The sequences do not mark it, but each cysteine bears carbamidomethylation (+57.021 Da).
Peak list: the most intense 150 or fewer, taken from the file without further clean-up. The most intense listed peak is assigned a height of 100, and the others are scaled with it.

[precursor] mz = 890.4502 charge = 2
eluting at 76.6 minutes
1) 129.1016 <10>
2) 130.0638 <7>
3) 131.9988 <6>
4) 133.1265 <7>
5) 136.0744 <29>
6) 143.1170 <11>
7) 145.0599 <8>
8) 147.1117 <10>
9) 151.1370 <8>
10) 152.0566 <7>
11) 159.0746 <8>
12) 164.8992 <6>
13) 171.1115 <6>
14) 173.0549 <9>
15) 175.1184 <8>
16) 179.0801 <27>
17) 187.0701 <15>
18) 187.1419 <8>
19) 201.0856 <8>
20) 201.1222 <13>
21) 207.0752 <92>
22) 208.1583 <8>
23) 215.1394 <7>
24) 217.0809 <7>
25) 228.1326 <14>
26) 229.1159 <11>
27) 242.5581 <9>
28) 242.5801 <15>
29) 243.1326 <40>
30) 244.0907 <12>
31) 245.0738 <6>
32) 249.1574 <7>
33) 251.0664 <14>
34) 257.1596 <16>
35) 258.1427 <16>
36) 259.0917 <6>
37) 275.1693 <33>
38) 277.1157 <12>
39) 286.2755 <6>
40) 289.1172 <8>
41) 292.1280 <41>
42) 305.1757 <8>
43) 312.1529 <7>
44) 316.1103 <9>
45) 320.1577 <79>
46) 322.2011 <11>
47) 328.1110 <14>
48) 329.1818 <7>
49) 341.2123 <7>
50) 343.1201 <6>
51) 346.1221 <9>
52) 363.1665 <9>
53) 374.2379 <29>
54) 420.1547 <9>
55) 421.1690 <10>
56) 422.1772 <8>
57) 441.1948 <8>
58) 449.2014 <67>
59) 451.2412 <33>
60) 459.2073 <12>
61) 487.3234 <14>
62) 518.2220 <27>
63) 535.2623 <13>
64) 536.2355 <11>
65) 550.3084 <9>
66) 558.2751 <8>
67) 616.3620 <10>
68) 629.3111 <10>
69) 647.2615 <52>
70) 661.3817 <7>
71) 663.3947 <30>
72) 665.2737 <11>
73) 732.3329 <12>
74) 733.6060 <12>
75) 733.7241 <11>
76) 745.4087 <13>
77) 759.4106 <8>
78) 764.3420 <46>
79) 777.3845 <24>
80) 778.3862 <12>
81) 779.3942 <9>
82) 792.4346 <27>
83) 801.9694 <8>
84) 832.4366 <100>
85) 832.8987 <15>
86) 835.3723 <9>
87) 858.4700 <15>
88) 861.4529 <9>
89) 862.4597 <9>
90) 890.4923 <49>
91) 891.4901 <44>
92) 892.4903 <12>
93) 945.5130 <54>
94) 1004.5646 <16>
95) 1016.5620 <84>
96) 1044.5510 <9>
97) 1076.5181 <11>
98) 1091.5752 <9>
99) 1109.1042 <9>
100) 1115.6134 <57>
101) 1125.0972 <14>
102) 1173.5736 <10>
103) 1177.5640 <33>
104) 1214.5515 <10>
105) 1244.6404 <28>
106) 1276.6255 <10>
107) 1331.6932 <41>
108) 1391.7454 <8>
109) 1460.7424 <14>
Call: (+43.01)-YLESEVAISEELVQK
Assignment confidence: very high
Modifications: carbamylation on the N-terminus
Cleavages seen: 14 of 14
Protein: Reticulon-4 (RTN4, Q9NQC3)
Residues: 1076-1090
Observed mass: 1778.886 Da
Matched peaks: 147.11 = y1; 275.17 = y2; 374.24 = y3; 487.32 = y4; 616.36 = y5; 745.41 = y6; 832.44 = y7; 945.51 = y8; 1016.56 = y9; 1115.61 = y10; 1331.69 = y12; 1460.74 = y13; 207.08 = b1; 320.16 = b2; 449.20 = b3; 536.24 = b4; 665.27 = b5; 764.34 = b6; 835.37 = b7; 129.10 = y1-H2O; 257.16 = y2-H2O; 258.14 = y2-NH3; 518.22 = b4-H2O; 647.26 = b5-H2O; 179.08 = a1; 143.12 = internal VA-CO; 171.11 = internal VA; 201.12 = internal IS; 215.14 = internal LE-CO; 217.08 = internal ES; 228.13 = internal VQ; 229.12 = internal EV; 243.13 = internal LE; 259.09 = internal EE; 328.11 = internal ESE-H2O; 346.12 = internal ESE; 459.21 = internal LESE; 136.07 = immonium Y

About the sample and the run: Sample organism: Homo sapiens. Experimental condition: strain: HCA2-hTert; material: primary fibroblasts; genotype: wild type; treatment: heavy SILAC labeling (13C6 Arg, 13C6 Lys); time: 4 days of labeling; medium: SILAC MEM with 15% dialyzed FBS; setting: confluent quiescent culture; fraction: 3. These are HCD spectra.